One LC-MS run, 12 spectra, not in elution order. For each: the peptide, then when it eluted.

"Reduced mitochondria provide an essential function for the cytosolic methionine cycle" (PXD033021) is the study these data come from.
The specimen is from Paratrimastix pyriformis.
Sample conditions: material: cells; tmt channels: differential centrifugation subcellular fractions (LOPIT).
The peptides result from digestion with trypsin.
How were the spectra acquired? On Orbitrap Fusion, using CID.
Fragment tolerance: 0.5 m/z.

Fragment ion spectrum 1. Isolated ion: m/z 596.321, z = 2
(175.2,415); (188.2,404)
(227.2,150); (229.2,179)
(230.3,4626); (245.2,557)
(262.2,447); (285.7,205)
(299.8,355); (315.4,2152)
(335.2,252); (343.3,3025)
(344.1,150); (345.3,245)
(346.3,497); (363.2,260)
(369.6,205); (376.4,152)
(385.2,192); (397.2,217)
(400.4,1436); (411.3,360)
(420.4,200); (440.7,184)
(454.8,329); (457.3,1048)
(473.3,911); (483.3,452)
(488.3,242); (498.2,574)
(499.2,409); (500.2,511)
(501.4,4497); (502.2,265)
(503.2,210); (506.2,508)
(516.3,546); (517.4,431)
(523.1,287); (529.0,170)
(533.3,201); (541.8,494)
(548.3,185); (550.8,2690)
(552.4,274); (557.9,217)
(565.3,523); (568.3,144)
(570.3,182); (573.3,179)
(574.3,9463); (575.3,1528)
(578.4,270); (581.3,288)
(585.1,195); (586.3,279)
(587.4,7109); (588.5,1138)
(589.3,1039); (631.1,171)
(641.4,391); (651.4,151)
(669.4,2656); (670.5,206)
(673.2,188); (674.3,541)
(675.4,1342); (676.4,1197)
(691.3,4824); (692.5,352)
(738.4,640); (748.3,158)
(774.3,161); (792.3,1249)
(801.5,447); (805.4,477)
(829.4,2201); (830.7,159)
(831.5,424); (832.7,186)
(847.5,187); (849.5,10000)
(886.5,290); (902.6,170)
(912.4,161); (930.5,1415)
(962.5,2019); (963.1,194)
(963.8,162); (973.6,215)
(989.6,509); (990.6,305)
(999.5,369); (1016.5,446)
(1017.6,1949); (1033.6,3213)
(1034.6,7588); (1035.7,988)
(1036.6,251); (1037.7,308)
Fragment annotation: y1 +R = 175.2 | y2 +S = 262.2 | y3 +T = 363.2 | y6 +PAC(+57.02) = 691.3 | y7 +T = 792.3 | y8 +G = 849.5 | b1 +(+229.16)-I = 343.3 | b2 +G = 400.4 | b3 +T = 501.4 | b5 +PA = 669.4 | b6 +C(+57.02) = 829.4 | b7 +T = 930.5 | b8 +S = 1017.6 | y2-NH3 = 245.2 | y3-H2O = 345.3 | y6-NH3 = 674.3 | b3-H2O = 483.3 | b8-H2O = 999.5 | a1 = 315.4 | a3 = 473.3 | a5 = 641.4 | a6 = 801.5 | a8 = 989.6 | precursor-H2O^2 = 587.4 | b3+i = 502.2 | b5+i = 670.5 | y6+i = 692.5
Top candidate: (+229.16)-IGTPAC(+57.02)TSR
Confidence in the match: almost certain
tR = 49.8 min

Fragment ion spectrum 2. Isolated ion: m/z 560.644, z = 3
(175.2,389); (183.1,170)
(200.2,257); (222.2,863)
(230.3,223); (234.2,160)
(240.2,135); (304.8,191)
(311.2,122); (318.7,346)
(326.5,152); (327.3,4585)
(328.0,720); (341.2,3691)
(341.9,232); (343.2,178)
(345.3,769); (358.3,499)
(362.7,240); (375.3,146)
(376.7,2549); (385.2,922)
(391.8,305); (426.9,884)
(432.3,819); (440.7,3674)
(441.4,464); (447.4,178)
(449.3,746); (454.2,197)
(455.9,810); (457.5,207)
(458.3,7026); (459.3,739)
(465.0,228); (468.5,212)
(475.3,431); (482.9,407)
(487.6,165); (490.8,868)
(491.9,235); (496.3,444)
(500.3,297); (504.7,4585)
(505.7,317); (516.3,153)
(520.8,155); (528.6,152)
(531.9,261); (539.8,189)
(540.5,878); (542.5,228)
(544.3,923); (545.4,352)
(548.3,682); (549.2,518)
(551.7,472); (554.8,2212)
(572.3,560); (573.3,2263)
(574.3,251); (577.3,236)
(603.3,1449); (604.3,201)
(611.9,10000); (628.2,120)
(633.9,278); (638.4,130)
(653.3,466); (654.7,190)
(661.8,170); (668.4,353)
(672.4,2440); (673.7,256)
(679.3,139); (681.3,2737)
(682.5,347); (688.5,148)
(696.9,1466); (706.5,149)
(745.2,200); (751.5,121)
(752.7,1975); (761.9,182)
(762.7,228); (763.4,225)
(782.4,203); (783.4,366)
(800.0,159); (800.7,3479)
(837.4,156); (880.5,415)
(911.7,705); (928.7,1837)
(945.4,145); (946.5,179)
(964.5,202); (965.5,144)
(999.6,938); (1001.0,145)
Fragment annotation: y1 +R = 175.2 | y3 +GI = 345.3 | y4 +I = 458.3 | y5 +D = 573.3 | y6 +V = 672.4 | y7 +Q = 800.7 | y8 +Q = 928.7 | y8^2 = 465.0 | y9 +A = 999.6 | y9^2 = 500.3 | b1 +(+229.16)-Q = 358.3 | b2 +W = 544.3 | b3 +H = 681.3 | b3^2 = 341.2 | b4^2 +A = 376.7 | b5 +Q = 880.5 | b5^2 = 440.7 | b6^2 +Q = 504.7 | b8^2 +VD = 611.9 | b9^2 +I = 668.4 | b10^2 +G = 696.9 | y3-H2O = 327.3 | y8-H2O^2 = 455.9 | b8-NH3^2 or b8-H2O^2 = 603.3 | y4+i = 459.3 | b2+i = 545.4 | y5+i = 574.3
Top candidate: (+229.16)-QWHAQQVDIGIR
Confidence in the match: almost certain
tR = 78.5 min

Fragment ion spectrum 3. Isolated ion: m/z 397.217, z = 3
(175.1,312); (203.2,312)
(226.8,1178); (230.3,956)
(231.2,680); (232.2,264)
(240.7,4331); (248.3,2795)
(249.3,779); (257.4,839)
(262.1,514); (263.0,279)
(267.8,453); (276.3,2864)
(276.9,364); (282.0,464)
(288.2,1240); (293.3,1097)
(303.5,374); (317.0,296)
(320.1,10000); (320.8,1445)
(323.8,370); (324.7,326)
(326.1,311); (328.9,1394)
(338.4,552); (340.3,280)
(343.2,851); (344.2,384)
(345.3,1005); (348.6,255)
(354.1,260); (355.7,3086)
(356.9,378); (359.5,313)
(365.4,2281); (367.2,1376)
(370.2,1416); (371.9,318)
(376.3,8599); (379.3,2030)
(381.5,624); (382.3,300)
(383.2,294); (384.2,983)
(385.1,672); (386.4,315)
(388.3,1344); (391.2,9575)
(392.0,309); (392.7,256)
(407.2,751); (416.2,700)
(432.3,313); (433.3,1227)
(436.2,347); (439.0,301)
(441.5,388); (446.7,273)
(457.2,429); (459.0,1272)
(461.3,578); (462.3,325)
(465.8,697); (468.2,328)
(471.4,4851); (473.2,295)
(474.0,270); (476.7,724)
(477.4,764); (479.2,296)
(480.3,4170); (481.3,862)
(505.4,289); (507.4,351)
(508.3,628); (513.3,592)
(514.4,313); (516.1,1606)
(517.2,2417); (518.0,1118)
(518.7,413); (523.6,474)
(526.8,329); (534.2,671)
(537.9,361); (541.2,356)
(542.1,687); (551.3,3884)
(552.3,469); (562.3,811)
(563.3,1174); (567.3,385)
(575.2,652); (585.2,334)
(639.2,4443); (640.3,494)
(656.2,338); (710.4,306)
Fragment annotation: y1 +R = 175.1 | y5 = 639.2 | y6^2 +A = 355.7 | b1 +(+229.16)-L = 343.2 | b2 +H = 480.3 | b2^2 = 240.7 | b3 +A = 551.3 | b3^2 = 276.3 | y5^2 or y2-H2O = 320.1 | precursor-H2O^3 = 391.2 | b2+i = 481.3 | b3+i = 552.3 | y5+i = 640.3
Top candidate: (+229.16)-LHAPGM(+15.99)YR
Confidence in the match: highly likely
tR = 45.4 min

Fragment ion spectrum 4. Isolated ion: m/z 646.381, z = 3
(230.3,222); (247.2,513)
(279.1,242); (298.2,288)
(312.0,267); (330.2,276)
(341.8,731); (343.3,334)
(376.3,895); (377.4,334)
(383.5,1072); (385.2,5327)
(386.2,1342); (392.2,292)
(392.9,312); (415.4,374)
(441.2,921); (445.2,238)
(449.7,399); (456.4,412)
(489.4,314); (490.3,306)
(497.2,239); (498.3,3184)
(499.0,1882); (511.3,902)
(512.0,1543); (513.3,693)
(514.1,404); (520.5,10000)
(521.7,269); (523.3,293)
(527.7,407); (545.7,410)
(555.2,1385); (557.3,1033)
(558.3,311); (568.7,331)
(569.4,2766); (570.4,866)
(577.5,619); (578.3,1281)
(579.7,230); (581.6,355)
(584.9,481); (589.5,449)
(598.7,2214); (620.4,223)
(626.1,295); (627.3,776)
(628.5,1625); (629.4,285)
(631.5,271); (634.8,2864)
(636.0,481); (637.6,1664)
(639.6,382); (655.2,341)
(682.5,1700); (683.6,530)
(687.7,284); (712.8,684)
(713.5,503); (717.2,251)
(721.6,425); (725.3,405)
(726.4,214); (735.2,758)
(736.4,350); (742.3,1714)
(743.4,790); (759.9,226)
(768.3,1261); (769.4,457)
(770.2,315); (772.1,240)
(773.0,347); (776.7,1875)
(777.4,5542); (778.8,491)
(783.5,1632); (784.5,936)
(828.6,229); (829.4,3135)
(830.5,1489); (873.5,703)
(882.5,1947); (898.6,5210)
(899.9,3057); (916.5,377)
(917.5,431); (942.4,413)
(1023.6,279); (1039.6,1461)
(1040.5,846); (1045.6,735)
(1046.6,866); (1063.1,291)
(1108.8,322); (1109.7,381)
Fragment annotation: y3 +PIR = 385.2 | y4 +Q = 513.3 | y5 +N = 627.3 | y6 +D = 742.3 | y7 +S = 829.4 | y8 +L = 942.4 | y9 +P = 1039.6 | y9^2 = 520.5 | y11^2 +TD = 628.5 | b1 +(+229.16)-L = 343.3 | b2 +L = 456.4 | b3 +I = 569.4 | b4 +L = 682.5 | b5 +T = 783.5 | b6 +D = 898.6 | b7^2 +P = 498.3 | b8^2 +L = 555.2 | b9^2 +S = 598.7 | b12^2 +DNQ = 777.4 | b14^2 +PI = 882.5 | y6-NH3 = 725.3 | y9-H2O^2 = 511.3 | y3+i = 386.2 | b3+i = 570.4 | b4+i = 683.6 | y6-NH3+i = 726.4 | y6+i = 743.4 | b5+i = 784.5 | y7+i = 830.5 | y9+i = 1040.5
Top candidate: (+229.16)-LLILTDPLSDNQPIR
Confidence in the match: almost certain
tR = 145.6 min

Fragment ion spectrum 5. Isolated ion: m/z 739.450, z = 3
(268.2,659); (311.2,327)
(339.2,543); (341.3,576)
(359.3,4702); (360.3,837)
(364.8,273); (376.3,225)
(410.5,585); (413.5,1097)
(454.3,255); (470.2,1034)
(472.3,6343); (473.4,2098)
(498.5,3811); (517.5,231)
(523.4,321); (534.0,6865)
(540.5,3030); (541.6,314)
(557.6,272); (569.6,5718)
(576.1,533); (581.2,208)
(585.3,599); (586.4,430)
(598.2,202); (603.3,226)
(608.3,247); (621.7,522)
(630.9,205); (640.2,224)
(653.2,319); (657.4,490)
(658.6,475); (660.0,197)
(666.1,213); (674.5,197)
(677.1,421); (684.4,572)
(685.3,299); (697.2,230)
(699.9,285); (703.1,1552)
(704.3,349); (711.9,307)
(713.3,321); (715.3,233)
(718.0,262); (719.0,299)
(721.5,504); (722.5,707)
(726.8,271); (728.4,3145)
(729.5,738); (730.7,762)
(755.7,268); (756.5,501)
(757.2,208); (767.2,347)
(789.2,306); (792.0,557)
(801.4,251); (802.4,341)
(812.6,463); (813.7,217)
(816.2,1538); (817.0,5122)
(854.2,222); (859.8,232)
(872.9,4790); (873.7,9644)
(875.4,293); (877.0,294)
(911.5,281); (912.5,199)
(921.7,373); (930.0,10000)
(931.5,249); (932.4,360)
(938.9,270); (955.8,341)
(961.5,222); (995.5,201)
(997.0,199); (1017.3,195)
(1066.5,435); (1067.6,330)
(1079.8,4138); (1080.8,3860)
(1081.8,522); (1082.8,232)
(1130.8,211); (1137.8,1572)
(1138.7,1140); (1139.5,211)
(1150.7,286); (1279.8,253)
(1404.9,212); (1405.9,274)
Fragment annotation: y3 +PSR = 359.3 | y4 +L = 472.3 | y7 +QVI = 812.6 | y10 +PAV = 1079.8 | y10^2 = 540.5 | y11^2 +A = 576.1 | y17^2 = 816.2 | b6 = 728.4 | b7^2 +P = 413.5 | b8^2 +L = 470.2 | b9^2 +G = 498.5 | b10^2 +A = 534.0 | b11 +A = 1137.8 | b11^2 = 569.6 | b14 +PAV = 1404.9 | b14^2 = 703.1 | b18^2 = 930.0 | y3-H2O = 341.3 | y18^2 or b17^2 = 872.9 | y3+i = 360.3 | b6+i = 729.5 | y7+i = 813.7 | b11+i = 1138.7
Top candidate: (+229.16)-AATLAAPLGAAPAVQVILPSR
Confidence in the match: almost certain
tR = 141.2 min

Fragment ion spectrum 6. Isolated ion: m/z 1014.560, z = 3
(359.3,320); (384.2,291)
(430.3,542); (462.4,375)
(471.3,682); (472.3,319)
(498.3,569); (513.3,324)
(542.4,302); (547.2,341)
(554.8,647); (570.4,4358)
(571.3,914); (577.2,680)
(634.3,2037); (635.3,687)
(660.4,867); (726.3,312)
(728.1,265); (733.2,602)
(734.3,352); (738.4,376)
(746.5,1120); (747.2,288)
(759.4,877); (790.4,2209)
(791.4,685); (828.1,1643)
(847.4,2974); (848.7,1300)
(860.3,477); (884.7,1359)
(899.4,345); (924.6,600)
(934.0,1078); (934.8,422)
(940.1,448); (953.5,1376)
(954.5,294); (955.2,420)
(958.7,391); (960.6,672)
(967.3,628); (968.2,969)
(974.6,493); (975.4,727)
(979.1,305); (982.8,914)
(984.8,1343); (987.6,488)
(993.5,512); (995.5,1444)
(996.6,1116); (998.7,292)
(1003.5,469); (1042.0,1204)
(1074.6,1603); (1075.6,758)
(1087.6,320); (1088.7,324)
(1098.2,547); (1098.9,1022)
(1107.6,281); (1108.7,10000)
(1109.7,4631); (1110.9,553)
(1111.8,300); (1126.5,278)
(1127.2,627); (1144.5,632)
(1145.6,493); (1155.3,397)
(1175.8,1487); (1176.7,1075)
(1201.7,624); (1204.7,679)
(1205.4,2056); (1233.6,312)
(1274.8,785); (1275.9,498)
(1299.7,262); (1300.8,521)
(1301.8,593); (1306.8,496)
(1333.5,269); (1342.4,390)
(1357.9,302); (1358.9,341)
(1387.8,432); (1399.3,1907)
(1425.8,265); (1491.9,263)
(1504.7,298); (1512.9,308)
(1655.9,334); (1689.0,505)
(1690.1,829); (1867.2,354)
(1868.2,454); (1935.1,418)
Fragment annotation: y3 +IAR = 359.3 | y4 +A = 430.3 | y5 +M(+15.99) = 577.2 | y6 +G = 634.3 | y8 +GV = 790.4 | y9 +G = 847.4 | y10 +L = 960.6 | y12 +GG = 1074.6 | y13 +T = 1175.8 | y15 +LV = 1387.8 | b3 +(+229.16)-AVA = 471.3 | b4 +V = 570.4 | b6 +PA = 738.4 | b8 +DA = 924.6 | b9 +A = 995.5 | b10 +L = 1108.7 | b15 = 1491.9 | b15^2 = 746.5 | b16^2 +Y = 828.1 | b17^2 +L = 884.7 | b18^2 +V = 934.0 | b19^2 +T = 984.8 | b21^2 +GG = 1042.0 | b22^2 +L = 1098.2 | b24^2 +GG = 1155.3 | b25^2 +V = 1204.7 | a4 = 542.4 | b4+i = 571.3 | y6+i = 635.3 | y8+i = 791.4 | b9+i = 996.6 | y12+i = 1075.6 | b10+i = 1109.7 | y13+i = 1176.7
Top candidate: (+229.16)-AVAVPADAALPTGGAYLVTGGLGGVGM(+15.99)AIAR
Confidence in the match: almost certain
tR = 150.6 min

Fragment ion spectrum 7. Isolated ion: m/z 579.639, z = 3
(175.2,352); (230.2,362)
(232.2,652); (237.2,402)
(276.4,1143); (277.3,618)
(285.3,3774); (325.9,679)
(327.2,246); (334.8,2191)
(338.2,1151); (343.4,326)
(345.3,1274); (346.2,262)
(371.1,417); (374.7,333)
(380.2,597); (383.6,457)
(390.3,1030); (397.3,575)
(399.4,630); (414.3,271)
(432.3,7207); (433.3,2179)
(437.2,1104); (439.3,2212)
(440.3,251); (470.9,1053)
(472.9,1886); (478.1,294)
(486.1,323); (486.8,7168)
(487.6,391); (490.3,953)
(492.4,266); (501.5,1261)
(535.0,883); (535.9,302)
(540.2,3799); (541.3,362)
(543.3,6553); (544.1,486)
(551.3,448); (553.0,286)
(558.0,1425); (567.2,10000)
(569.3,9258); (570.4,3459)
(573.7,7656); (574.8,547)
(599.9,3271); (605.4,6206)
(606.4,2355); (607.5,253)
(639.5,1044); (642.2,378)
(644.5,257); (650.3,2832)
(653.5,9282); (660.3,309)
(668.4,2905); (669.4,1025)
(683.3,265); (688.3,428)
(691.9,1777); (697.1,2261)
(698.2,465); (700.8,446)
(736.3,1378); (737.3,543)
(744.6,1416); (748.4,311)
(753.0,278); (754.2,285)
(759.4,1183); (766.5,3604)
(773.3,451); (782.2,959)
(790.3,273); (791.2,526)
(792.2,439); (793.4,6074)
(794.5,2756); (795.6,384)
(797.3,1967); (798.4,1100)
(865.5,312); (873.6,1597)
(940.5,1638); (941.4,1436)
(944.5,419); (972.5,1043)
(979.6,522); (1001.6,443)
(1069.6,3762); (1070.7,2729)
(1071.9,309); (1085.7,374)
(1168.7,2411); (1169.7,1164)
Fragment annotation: y1 +R = 175.2 | y2 +G = 232.2 | y3 +L = 345.3 | y4 +S = 432.3 | y5 +H = 569.3 | y5^2 = 285.3 | y6 +V = 668.4 | y7 +E = 797.3 | y7^2 = 399.4 | y8 +F = 944.5 | y8^2 = 472.9 | y9 +G = 1001.6 | y9^2 = 501.5 | y10^2 +M = 567.2 | b1 +(+229.16)-L = 343.4 | b2 +F = 490.3 | b3 +D = 605.4 | b4 +M = 736.3 | b5 +G = 793.4 | b6 +F = 940.5 | b6^2 = 470.9 | b7 +E = 1069.6 | b8 +V = 1168.7 | b9^2 +H = 653.5 | b10^2 +S = 697.1 | b12^2 +LG = 782.2 | y4-H2O = 414.3 | y7-H2O^2 = 390.3 | y10-H2O^2 = 558.0 | b11-H2O^2 = 744.6 | y6^2 or y9^3 = 334.8 | precursor-H2O^3 = 573.7 | y4+i = 433.3 | y5+i = 570.4 | b3+i = 606.4 | y6+i = 669.4 | b4+i = 737.3 | b5+i = 794.5 | y7+i = 798.4 | b7+i = 1070.7 | b8+i = 1169.7
Top candidate: (+229.16)-LFDMGFEVHSLGR
Confidence in the match: almost certain
tR = 122.7 min

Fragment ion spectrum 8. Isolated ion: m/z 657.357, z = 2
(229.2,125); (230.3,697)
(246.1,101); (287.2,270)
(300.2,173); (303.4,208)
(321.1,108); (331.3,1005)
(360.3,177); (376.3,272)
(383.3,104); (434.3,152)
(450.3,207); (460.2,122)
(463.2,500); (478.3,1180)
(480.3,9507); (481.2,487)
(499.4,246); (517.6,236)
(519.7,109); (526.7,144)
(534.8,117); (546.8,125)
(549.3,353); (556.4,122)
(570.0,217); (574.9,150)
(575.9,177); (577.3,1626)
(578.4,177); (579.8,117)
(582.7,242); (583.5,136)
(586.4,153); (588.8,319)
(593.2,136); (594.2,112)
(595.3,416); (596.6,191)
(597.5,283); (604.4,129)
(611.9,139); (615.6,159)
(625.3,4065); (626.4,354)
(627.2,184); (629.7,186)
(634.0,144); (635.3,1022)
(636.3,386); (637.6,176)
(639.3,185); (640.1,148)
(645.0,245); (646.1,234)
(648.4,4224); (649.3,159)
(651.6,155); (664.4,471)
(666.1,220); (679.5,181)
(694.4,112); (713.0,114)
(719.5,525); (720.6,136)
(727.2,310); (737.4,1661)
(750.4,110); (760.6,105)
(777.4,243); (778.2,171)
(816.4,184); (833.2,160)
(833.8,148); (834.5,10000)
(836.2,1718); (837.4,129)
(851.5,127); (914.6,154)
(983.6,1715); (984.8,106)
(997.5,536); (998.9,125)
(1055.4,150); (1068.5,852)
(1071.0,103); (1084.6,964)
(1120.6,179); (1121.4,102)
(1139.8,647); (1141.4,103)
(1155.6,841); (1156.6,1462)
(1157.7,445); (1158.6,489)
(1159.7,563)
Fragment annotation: y4 = 480.3 | y5 +D = 595.3 | y7 +AA = 737.4 | y9 +FV = 983.6 | b1 +(+229.16)-T = 331.3 | b2 +F = 478.3 | b3 +V = 577.3 | b5 +AA = 719.5 | b6 +D = 834.5 | b7 +Y = 997.5 | b8 +A = 1068.5 | y4-NH3 = 463.2 | a1 = 303.4 | a2 = 450.3 | a3 = 549.3 | y4+i = 481.2 | b3+i = 578.4 | b5+i = 720.6
Top candidate: (+229.16)-TFVAADYAAR
Confidence in the match: almost certain
tR = 80.7 min

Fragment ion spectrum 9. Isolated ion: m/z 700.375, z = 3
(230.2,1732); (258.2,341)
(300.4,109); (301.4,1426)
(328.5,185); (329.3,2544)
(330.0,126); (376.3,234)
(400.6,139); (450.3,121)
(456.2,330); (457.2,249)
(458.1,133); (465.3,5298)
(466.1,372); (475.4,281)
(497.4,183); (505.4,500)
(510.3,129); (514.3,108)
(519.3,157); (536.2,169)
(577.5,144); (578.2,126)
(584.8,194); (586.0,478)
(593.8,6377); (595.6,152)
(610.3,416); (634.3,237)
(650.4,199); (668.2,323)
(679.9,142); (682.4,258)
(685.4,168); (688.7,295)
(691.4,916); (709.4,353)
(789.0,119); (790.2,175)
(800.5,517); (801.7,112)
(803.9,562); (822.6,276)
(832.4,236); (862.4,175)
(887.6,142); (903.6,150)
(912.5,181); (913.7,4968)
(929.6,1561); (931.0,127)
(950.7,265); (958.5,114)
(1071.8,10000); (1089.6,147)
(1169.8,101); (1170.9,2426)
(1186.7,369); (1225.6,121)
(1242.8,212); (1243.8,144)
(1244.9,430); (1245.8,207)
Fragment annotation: y1 +K(+229.16) = 376.3 | y2 +E = 505.4 | y5 +PTE = 832.4 | y6 +P = 929.6 | y6^2 = 465.3 | y8 +PC(+57.02) = 1186.7 | y8^2 = 593.8 | b5 = 800.5 | b6 +L = 913.7 | b8 +PC(+57.02) = 1170.9 | b8^2 = 586.0
Top candidate: (+229.16)-IDINDLPC(+57.02)PPTEEK(+229.16)
Confidence in the match: almost certain
tR = 119.0 min

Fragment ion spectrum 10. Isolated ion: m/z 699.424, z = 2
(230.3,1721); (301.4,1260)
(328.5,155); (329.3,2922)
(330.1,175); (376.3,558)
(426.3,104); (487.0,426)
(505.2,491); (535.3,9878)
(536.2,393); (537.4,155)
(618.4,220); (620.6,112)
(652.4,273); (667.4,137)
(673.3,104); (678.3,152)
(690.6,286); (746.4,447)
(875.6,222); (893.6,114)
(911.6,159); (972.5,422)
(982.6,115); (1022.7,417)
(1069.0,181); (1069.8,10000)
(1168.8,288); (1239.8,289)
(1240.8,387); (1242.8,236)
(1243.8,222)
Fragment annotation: y1 +K(+229.16) = 376.3 | y3 +IE = 618.4 | y4 +Q = 746.4 | y6 +PE = 972.5 | y6^2 = 487.0 | y7 +P = 1069.8 | y7^2 = 535.3 | b1 +(+229.16)-V = 329.3 | b2 +P = 426.3 | b4 +PE = 652.4 | b6 +QI = 893.6 | b7 +E = 1022.7 | a1 = 301.4 | precursor-H2O^2 = 690.6
Top candidate: (+229.16)-VPPEQIEK(+229.16)
Confidence in the match: almost certain
tR = 77.7 min

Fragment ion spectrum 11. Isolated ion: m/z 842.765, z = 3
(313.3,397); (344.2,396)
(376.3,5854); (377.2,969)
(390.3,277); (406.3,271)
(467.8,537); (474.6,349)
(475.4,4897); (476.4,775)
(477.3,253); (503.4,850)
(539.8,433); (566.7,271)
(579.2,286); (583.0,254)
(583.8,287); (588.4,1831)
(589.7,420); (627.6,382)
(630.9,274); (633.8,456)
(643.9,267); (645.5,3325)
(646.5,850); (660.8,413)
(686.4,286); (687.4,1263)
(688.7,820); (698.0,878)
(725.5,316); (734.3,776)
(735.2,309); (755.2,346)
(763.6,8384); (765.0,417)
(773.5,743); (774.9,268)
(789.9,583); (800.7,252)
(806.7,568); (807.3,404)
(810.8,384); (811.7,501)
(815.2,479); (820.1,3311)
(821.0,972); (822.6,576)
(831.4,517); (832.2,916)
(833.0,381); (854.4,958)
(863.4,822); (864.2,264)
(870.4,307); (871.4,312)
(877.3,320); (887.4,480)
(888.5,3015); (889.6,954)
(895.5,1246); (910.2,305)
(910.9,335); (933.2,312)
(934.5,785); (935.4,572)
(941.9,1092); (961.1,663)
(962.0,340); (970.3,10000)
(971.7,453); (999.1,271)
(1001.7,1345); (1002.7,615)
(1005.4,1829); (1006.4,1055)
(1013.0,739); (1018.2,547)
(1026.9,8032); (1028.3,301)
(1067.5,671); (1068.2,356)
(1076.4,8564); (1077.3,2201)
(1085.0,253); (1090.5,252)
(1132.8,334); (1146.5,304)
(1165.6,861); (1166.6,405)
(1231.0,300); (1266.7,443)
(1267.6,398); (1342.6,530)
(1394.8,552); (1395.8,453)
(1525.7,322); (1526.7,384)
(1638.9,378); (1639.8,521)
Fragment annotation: y1 +K(+229.16) = 376.3 | y2 +V = 475.4 | y3 +L = 588.4 | y4 +G = 645.5 | y5 +Q = 773.5 | y6 +D = 888.5 | y7 +I = 1001.7 | y8 +M = 1132.8 | y9^2 +Q = 630.9 | y13^2 = 832.2 | b1 +(+229.16)-N = 344.2 | b6 = 863.4 | b7 +A = 934.5 | b8 +A = 1005.4 | b8^2 = 503.4 | b9 +C(+57.02) = 1165.6 | b10 +T = 1266.7 | b10^2 = 633.8 | b11 +Q = 1394.8 | b11^2 = 698.0 | b12 +M = 1525.7 | b12^2 = 763.6 | b13 +I = 1638.9 | b13^2 = 820.1 | b15^2 +DQ = 941.9 | b16^2 +G = 970.3 | b17^2 +L = 1026.9 | b18^2 +V = 1076.4 | b11-H2O^2 = 688.7 | y1+i = 377.2 | y2+i = 476.4 | y4+i = 646.5 | b6+i = 864.2 | y6+i = 889.6 | b7+i = 935.4 | y7+i = 1002.7 | b8+i = 1006.4 | b9+i = 1166.6 | b10+i = 1267.6 | b11+i = 1395.8
Top candidate: (+229.16)-NM(+15.99)SGVEAAC(+57.02)TQMIDQGLVK(+229.16)
Confidence in the match: almost certain
tR = 107.9 min

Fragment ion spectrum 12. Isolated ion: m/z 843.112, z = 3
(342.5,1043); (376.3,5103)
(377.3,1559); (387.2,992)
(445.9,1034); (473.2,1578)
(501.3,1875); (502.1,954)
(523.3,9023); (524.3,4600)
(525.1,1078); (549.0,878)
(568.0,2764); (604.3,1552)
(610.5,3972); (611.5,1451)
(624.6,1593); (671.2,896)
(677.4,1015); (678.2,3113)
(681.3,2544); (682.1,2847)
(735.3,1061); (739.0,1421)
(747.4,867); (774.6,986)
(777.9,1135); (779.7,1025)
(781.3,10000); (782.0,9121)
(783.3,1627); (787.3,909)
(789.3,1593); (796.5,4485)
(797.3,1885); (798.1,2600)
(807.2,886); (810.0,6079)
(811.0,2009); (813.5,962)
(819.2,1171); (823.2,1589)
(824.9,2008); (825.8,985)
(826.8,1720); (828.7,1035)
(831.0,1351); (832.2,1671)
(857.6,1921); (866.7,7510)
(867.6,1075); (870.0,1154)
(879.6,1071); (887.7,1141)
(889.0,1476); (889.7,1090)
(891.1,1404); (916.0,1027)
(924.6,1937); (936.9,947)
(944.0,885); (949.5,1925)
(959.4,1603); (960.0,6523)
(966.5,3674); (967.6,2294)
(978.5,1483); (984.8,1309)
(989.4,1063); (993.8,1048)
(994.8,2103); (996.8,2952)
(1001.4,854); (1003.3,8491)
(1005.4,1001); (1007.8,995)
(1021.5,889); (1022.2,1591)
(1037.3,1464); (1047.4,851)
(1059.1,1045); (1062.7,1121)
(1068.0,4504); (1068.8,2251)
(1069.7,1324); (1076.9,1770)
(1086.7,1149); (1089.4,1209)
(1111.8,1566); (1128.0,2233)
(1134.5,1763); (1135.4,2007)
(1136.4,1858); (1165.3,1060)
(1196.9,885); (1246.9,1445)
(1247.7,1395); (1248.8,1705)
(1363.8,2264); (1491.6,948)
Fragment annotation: y1 +K(+229.16) = 376.3 | y2 +F = 523.3 | y3 +S = 610.5 | y4 +A = 681.3 | y5 +D = 796.5 | y7 +GL = 966.5 | y14^2 = 870.0 | b5 = 789.3 | b7 +TM = 1021.5 | b8 +L = 1134.5 | b9^2 +L = 624.6 | b10^2 +D = 682.1 | b12^2 +QA = 781.3 | b13^2 +G = 810.0 | b14^2 +L = 866.7 | b17^2 +DAS = 1003.3 | y7-NH3 = 949.5 | y1+i = 377.3 | y3+i = 611.5 | y5+i = 797.3 | y7+i = 967.6
Top candidate: (+229.16)-ADELMTMLLDQAGLDASFK(+229.16)
Confidence in the match: almost certain
tR = 188.2 min